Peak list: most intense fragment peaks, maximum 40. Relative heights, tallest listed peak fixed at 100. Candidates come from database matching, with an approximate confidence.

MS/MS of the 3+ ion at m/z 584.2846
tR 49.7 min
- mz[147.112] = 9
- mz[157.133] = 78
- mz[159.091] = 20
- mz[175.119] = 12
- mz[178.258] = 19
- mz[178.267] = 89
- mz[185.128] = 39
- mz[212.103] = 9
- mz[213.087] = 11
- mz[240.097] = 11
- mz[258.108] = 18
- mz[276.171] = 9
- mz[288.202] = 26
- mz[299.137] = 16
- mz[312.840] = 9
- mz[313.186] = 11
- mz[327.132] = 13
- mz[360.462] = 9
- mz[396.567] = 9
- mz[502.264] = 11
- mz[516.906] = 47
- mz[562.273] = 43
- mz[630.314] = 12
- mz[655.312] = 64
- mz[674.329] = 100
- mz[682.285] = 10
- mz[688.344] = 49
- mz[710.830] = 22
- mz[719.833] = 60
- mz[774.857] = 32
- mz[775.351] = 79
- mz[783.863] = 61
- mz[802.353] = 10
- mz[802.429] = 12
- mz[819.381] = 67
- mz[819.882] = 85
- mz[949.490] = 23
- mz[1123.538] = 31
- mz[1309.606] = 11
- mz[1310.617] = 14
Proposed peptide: LAQEWC(+71.04)FKPC(+57.02)EIR (prob. 0.90)
Modifications: propionamide on C6 and carbamidomethylation on C10; Chemical formula: C78H119N21O21S2; Theoretical neutral mass: 1749.8331 Da; Backbone bonds with an ion: 10 of 12; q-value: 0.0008; From protein: Guanine deaminase (GDA, A0A8I5MZX5); Order not fixed by the main ion series: P9-E11
Peak identities: a2 (157.133), immonium W (159.091), y1 (175.119), b2 (185.128), internal QE-H2O (240.097), internal QE (258.108), internal FK (276.171), y2 (288.202), b3 (313.186), y8++ (562.273), y9++ (655.312), y5 (674.329), y10-H2O++ (710.830), y10++ (719.833), y11-H2O++ (774.857), y11-NH3++ (775.351), y11++ (783.863), b6 (802.353), y6 (802.429), y12++ (819.381), y12++ isotope (819.882), y7 (949.490), y8 (1123.538), y9 (1309.606), y9 isotope (1310.617)

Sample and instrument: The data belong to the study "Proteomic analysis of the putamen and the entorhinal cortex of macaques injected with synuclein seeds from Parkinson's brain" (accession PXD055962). Recorded for this sample: organism: Papio (baboon). Proteolytic enzyme: trypsin. MS2 spectra: HCD, acquired on Orbitrap Fusion Lumos.